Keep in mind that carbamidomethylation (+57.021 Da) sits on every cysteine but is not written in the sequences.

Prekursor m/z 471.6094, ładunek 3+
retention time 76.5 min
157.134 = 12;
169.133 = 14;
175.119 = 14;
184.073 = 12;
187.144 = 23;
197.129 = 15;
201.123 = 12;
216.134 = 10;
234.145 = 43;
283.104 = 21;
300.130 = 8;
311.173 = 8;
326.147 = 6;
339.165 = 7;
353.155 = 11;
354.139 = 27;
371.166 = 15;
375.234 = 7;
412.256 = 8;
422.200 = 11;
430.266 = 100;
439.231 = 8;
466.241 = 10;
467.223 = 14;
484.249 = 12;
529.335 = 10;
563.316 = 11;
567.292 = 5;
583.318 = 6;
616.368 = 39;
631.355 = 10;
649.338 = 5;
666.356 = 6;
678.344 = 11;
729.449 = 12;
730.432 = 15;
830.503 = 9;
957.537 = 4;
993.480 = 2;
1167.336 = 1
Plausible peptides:
1. QGNALVTLSVPVSK [firm]
PTMs: none
Cleavages seen: 9 of 13
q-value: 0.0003
Neutral mass: 1411.806 Da
Assigned peaks:
| m/z | ion |
|---|---|
| 430.27 | y4 |
| 234.15 | y2 |
| 616.37 | y6 |
| 354.14 | b4-17 |
| 283.10 | b3-17 |
| 197.13 | VP internal |
| 371.17 | b4 |
| 467.22 | b5-17 |
| 169.13 | VP-28 internal |
| 201.12 | VT internal |
| 729.45 | y7 |
| 484.25 | b5 |
| 353.16 | b4-18 |
| 216.13 | y2-18 |
| 529.34 | y5 |
| 466.24 | b5-18 |
| 830.50 | y8 |
| 412.26 | y4-18 |
| 300.13 | b3 |
| 666.36 | b7-18 |
| 583.32 | b6 |
Likely also present: ALSFSEVDSTSLR (3+, m/z 471.24): y1 175.12, y3 375.23, y5 563.32, y6 678.34, y9 993.48

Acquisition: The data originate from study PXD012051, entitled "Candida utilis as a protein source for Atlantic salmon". The analysed material came from Salmo salar. The sample: material: blood plasma. Proteolytic enzyme: trypsin. The peptides were measured on Q Exactive.